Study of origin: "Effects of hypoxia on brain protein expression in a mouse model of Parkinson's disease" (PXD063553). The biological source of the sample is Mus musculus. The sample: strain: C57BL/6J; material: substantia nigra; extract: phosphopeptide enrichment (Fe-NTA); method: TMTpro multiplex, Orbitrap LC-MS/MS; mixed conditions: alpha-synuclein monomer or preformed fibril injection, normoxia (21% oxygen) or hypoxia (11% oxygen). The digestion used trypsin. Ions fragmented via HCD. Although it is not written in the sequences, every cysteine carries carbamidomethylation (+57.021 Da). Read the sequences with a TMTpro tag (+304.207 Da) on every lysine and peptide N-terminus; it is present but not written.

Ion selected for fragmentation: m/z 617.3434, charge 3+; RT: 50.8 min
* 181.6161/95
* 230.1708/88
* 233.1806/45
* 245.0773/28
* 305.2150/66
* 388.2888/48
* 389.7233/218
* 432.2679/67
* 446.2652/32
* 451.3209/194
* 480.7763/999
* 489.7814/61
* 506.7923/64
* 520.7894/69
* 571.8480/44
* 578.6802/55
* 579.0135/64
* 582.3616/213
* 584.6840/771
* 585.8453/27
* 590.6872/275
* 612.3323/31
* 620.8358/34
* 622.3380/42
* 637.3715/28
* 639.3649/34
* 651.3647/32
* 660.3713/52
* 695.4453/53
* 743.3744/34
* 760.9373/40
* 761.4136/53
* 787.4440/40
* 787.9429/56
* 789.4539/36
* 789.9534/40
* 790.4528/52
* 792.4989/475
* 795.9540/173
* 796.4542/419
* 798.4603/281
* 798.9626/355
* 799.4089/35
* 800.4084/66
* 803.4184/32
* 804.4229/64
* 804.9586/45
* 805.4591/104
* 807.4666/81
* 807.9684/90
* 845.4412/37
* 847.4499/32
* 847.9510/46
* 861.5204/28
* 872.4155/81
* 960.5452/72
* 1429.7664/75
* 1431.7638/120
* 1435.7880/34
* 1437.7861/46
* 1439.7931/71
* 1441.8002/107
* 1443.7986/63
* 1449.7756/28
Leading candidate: STERLS[Phospho]PLMK
Certainty: 99%
Modifications: phosphorylation on S6; Elemental formula: C65[13C]14H139N16[15N]4O25PS; Monoisotopic mass: 1849.0030 Da; Mass error: +2.9 ppm; Share of listed intensity explained: 45%; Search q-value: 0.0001; Source protein: Leucine-rich repeat-containing protein 7 (Lrrc7, Q80TE7); Location: 928-937; Taxon: Mus musculus; Observed mass: 1849.008 Da
Ion assignments:
305.2150	whole tag
389.7233	b4^2+
446.2652	b5^2+
451.3209	y1
480.7763	b6-H3PO4^2+
582.3616	y2
584.6840	p-H3PO4^3+
585.8453	b8-H3PO4^2+
622.3380	b3
651.3647	b9-H3PO4^2+
695.4453	y3
761.4136	b4-NH3
792.4989	y4
861.5204	y5-H3PO4
960.5452	b6-H3PO4